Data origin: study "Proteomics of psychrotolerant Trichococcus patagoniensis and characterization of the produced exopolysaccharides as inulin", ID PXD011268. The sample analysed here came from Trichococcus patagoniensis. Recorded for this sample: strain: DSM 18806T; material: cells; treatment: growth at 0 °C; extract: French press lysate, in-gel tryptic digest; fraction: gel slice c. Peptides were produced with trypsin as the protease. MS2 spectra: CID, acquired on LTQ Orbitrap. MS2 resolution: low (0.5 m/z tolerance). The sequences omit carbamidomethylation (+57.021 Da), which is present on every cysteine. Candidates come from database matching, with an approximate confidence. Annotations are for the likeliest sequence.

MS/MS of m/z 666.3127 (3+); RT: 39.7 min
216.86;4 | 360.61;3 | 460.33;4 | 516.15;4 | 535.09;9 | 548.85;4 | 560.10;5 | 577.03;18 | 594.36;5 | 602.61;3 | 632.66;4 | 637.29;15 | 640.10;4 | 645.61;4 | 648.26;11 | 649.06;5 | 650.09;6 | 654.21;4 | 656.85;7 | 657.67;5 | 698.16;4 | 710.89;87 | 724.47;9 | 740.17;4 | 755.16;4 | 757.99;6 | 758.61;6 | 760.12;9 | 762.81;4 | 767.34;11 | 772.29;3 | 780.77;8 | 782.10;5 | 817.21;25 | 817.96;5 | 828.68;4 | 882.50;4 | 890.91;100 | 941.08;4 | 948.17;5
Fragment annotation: 216.86 b(2), 535.09 y(9)^2, 560.10 b(5)-NH3, 577.03 b(5), 637.29 y(11)^2, 650.09 b(11)^2, 698.16 y(6), 710.89 y(12)^2, 760.12 y(13)^2, 817.21 y(14)^2 or b(14)^2, 890.91 y(15)^2, 941.08 y(8), 948.17 y(16)^2
Peptide candidates: {"TDFNVFGFKNEDM[Oxidation]AFAK": "very strong, 99%"}
Mods: oxidation on M13
Molecular formula: C91H129N21O28S
Calculated monoisotopic mass: 1995.9037 Da
Precursor mass error: +6.3 ppm
Matched intensity: 67%
Bonds covered: 8 of 16
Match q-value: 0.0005
Protein match: ATP-grasp domain-containing protein (C8U37_10443, A0A2T5INJ6)
Location: 95-111
Order not fixed by the main ion series: F3-N4, G7-F8, N10-E11, D12-K17